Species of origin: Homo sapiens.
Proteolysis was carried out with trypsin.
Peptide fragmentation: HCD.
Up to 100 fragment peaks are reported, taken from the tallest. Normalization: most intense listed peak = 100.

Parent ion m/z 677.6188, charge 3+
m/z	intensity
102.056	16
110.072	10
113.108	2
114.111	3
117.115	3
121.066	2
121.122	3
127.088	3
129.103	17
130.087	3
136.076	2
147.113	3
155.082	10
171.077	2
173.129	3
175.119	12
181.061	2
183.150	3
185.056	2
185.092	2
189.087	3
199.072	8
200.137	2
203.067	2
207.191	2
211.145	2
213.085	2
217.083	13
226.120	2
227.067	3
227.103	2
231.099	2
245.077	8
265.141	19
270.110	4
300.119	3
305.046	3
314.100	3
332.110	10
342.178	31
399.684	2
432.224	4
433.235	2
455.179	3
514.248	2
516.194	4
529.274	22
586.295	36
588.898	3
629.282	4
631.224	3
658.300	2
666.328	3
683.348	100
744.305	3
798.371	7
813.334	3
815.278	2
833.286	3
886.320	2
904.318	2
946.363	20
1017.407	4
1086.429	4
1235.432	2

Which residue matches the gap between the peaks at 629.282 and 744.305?
Gap of 115.023 observed, consistent with residue mass 115.027 for aspartate (D).

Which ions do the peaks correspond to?
102.06 imm E; 127.09 internal-PG-CO; 155.08 internal-PG; 175.12 y1; 183.15 a2; 185.06 internal-SD-H2O; 185.09 internal-PS; 189.09 internal-DT-CO; 199.07 internal-DT-H2O; 203.07 internal-SD; 211.15 b2; 213.09 internal-DP; 217.08 internal-DT; 226.12 internal-PGA; 227.07 internal-ED-H2O; 245.08 internal-ED; 265.14 y5++; 270.11 internal-DPG; 300.12 internal-PSD; 314.10 internal-DTD-H2O; 332.11 internal-DTD; 342.18 y7++; 432.22 y4; 514.25 b5; 516.19 internal-PSDTD; 529.27 y5; 586.30 y6; 629.28 b6; 631.22 internal-PSDTDD; 666.33 y7-NH3; 683.35 y7; 744.31 b7; 798.37 y8; 813.33 b8-H2O; 946.36 b9; 1017.41 b10; 1086.43 b11-H2O

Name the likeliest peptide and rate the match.
LPSDTDDSDASEDPGPGAER
Conf.: 0.99

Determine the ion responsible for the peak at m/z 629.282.
m/z 629.282 is assigned as b6, that is, the first 6 residues (LPSDTD), charge 1+.

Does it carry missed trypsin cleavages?
It has none.

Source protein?
18S rRNA aminocarboxypropyltransferase (TSR3, Q9UJK0), residues 257 to 276.